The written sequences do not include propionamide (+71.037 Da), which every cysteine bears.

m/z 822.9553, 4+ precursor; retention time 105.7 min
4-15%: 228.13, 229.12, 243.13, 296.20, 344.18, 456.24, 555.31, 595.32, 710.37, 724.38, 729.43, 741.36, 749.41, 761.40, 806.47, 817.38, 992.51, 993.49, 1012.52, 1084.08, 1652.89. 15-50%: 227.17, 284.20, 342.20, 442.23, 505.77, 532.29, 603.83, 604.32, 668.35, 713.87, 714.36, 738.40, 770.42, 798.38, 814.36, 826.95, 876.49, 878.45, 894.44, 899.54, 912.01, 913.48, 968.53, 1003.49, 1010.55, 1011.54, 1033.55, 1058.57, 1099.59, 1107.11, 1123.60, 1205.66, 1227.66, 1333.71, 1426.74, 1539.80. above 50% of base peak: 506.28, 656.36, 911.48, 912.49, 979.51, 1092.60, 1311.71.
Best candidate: QQHYLAGLVLTELAVILDPDAEGLFGLHKK
Confidence in the match: 0.90
Monoisotopic mass: 3287.7918 Da | Matched intensity: 56% | Cleavages seen: 12 of 29 | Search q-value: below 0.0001 | Source protein: Dedicator of cytokinesis protein 7 (DOCK7, Q96N67) | Protein positions: 1182-1211 | Organism: Homo sapiens | Residues the ladder does not order: Q1-A6, L10-L13, P19-E22, G23-L24, F25-K30
Matched peaks:
227.17 IL internal
229.12 LD internal
243.13 EL internal
284.20 LAV internal
342.20 ILD internal
344.18 LTE internal
456.24 b8(2+)
505.77 b9(2+)
506.28 y9-NH3(2+)
603.83 b11-H2O(2+)
604.32 b11-NH3(2+)
656.36 y12(2+)
668.35 b12-H2O(2+)
713.87 y13(2+)
729.43 y6
741.36 b6
761.40 y14-H2O(2+)
770.42 y14(2+)
798.38 b7
826.95 y15(2+)
876.49 y16(2+)
894.44 b8-NH3
899.54 y8
911.48 b8
912.01 y17(2+)
1010.55 b9
1311.71 y12
1426.74 y13
1539.80 y14
1652.89 y15

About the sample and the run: Sample origin: Homo sapiens. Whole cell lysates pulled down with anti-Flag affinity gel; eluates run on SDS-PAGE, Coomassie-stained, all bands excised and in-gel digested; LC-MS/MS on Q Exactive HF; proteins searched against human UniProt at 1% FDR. Proteins were subjected to digestion with trypsin. Tandem mass spectra were obtained on Q Exactive HF by means of HCD fragmentation.